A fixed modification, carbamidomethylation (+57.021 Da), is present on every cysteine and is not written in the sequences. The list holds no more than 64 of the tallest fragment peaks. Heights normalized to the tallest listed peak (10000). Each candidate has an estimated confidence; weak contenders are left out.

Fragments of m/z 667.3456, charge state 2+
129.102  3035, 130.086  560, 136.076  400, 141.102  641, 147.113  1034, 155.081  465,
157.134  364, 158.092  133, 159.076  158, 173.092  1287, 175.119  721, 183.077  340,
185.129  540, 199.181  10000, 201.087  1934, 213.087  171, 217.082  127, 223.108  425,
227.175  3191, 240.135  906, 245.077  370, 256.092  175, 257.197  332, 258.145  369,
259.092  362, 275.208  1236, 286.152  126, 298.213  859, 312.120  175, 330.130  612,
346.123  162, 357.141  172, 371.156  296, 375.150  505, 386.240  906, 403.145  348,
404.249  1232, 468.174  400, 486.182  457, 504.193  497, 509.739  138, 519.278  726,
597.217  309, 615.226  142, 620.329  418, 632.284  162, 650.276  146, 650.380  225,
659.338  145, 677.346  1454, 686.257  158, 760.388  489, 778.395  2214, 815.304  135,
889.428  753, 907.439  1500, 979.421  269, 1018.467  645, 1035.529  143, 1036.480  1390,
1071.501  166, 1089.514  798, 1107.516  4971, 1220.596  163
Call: LIAEETGTDEKK
Confidence: confident, 99%
Modifications: none
Molecular formula: C56H96N14O23
Share of listed intensity explained: 87%
Cleavages seen: 11 of 11
Order taken from the database: none
Ions assigned:
129.102  3035 <y1-H2O>, 130.086  560 <y1-NH3>, 136.076  400 <none>, 141.102  641 <none>, 147.113  1034 <y1>, 155.081  465 <none>,
157.134  364 <int. IA-CO>, 158.092  133 <none>, 159.076  158 <int. TG>, 173.092  1287 <int. AE-CO>, 175.119  721 <none>, 183.077  340 <int. AE-H2O>,
185.129  540 <int. IA>, 199.181  10000 <a2>, 201.087  1934 <int. AE>, 213.087  171 <none>, 217.082  127 <int. TD>, 223.108  425 <none>,
227.175  3191 <b2>, 240.135  906 <int. EK-H2O>, 245.077  370 <int. DE>, 256.092  175 <none>, 257.197  332 <y2-H2O>, 258.145  369 <int. EK>,
259.092  362 <int. EE>, 275.208  1236 <y2>, 286.152  126 <none>, 298.213  859 <b3>, 312.120  175 <int. AEE-H2O>, 330.130  612 <int. AEE>,
346.123  162 <int. TDE>, 357.141  172 <none>, 371.156  296 <none>, 375.150  505 <int. TGTD>, 386.240  906 <y3-H2O>, 403.145  348 <int. GTDE>,
404.249  1232 <y3>, 468.174  400 <none>, 486.182  457 <none>, 504.193  497 <none>, 509.739  138 <y9-H2O++>, 519.278  726 <y4>,
597.217  309 <none>, 615.226  142 <none>, 620.329  418 <y5>, 632.284  162 <none>, 650.276  146 <none>, 650.380  225 <none>,
659.338  145 <y6-H2O>, 677.346  1454 <y6>, 686.257  158 <none>, 760.388  489 <y7-H2O>, 778.395  2214 <y7>, 815.304  135 <none>,
889.428  753 <y8-H2O>, 907.439  1500 <y8>, 979.421  269 <none>, 1018.467  645 <y9-H2O>, 1035.529  143 <none>, 1036.480  1390 <y9>,
1071.501  166 <none>, 1089.514  798 <y10-H2O>, 1107.516  4971 <y10>, 1220.596  163 <y11>

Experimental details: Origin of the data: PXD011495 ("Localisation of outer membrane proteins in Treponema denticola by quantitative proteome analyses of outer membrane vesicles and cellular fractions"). Material from Treponema denticola ATCC 35405 was analysed. Sample details: strain: ATCC 35405. The peptides result from digestion with trypsin. Instrument = Q Exactive.